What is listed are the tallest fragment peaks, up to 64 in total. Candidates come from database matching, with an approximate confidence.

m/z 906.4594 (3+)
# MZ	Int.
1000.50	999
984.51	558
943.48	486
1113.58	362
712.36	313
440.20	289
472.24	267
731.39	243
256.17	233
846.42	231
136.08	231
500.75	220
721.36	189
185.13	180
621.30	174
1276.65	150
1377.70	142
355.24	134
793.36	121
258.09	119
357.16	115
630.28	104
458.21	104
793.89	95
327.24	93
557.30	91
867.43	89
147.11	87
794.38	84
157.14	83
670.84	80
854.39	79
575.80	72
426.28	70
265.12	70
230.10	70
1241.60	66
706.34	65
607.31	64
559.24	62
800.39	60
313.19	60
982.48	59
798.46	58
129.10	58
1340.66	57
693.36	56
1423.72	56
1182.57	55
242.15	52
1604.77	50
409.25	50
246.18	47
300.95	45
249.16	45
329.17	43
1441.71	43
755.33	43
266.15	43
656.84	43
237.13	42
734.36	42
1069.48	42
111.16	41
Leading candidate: IAAVAKEDGEPC[+57.0215]VTYIGPN[+0.9840]GAGHYVK (prob. 99%)
Modified residues: carbamidomethylation on C12 and deamidation on N19
Formula: C120H185N31O39S
Monoisotopic mass: 2716.3167 Da
Error: +14.6 ppm
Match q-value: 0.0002
Measured neutral mass: 2716.356 Da
Residues the ladder does not order: I1-A2, K6-E10, P11-C12, G20-H23
Fragment matches:
| m/z | ion |
|---|---|
| 129.10 | y1-H2O |
| 136.08 | Y immonium |
| 147.11 | y1 |
| 157.14 | a2 |
| 185.13 | b2 |
| 230.10 | internal PC[+57.0215]-CO |
| 237.13 | internal TY-CO |
| 242.15 | internal AAV |
| 246.18 | y2 |
| 256.17 | b3 |
| 258.09 | internal PC[+57.0215] |
| 265.12 | internal TY |
| 313.19 | internal AAVA |
| 327.24 | a4 |
| 355.24 | b4 |
| 357.16 | internal PC[+57.0215]V |
| 409.25 | y3 |
| 426.28 | b5 |
| 458.21 | internal PC[+57.0215]VT |
| 472.24 | y9 2+ |
| 500.75 | y10 2+ |
| 557.30 | y11 2+ |
| 621.30 | b12 2+ |
| 670.84 | b13 2+ |
| 712.36 | b14-H2O 2+ |
| 721.36 | b14 2+ |
| 731.39 | y7 |
| 793.89 | b15-H2O 2+ |
| 794.38 | b15-NH3 2+ |
| 846.42 | y8 |
| 867.43 | y16 2+ |
| 943.48 | y9 |
| 984.51 | b10 |
| 1000.50 | y10 |
| 1113.58 | y11 |
| 1241.60 | b12 |
| 1276.65 | y12 |
| 1340.66 | b13 |
| 1377.70 | y13 |
| 1441.71 | b14 |
| 1604.77 | b15 |

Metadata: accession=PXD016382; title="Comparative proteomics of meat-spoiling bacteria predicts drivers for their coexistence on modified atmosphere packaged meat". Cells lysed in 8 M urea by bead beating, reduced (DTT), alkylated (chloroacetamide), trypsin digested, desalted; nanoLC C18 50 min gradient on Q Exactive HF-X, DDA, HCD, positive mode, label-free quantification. Recorded for this sample: material: bacterial cells; medium: meat simulation medium; time: exponential growth phase. Digestion enzyme: trypsin. Instrument: Q Exactive HF-X, HCD.